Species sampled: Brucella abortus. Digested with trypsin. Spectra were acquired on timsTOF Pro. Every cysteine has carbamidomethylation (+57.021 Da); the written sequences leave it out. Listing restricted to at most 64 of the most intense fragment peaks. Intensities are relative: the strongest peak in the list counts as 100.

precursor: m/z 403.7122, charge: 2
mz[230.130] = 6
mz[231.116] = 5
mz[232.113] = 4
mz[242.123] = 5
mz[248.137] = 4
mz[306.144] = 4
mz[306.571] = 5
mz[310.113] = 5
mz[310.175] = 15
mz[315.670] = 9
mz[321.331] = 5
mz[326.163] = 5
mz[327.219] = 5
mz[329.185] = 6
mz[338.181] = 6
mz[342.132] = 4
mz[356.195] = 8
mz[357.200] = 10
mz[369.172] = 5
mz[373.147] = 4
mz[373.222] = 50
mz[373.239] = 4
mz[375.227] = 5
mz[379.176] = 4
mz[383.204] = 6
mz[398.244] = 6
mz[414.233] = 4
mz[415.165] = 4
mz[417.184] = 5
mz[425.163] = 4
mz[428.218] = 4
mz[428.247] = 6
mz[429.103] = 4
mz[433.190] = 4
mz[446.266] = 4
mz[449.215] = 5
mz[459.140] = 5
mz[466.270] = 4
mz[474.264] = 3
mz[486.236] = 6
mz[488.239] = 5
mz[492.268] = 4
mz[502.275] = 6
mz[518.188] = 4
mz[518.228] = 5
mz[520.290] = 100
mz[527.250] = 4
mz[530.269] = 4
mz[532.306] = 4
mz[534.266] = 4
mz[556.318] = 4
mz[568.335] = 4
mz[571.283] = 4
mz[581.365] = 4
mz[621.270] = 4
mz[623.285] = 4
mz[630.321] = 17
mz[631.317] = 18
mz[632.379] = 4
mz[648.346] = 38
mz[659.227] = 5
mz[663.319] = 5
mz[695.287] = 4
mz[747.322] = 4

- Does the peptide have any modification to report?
  No, there is none to report.

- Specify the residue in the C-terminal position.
  Arginine (R).

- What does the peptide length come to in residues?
  Its length is 7 residues.

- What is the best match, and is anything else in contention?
  GTQFPTR
Certainty: 90%

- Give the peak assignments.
  315.670 y5-H2O^2, 356.195 y3-NH3, 373.222 y3, 417.184 b4-NH3, 502.275 y4-H2O, 520.290 y4, 631.317 y5-NH3, 648.346 y5

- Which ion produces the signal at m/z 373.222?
  The ion y3 accounts for m/z 373.222: the last 3 residues (PTR), charge 1+.

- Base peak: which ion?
  The m/z 520.290 peak is y4, meaning the last 4 residues (FPTR), charge 1+.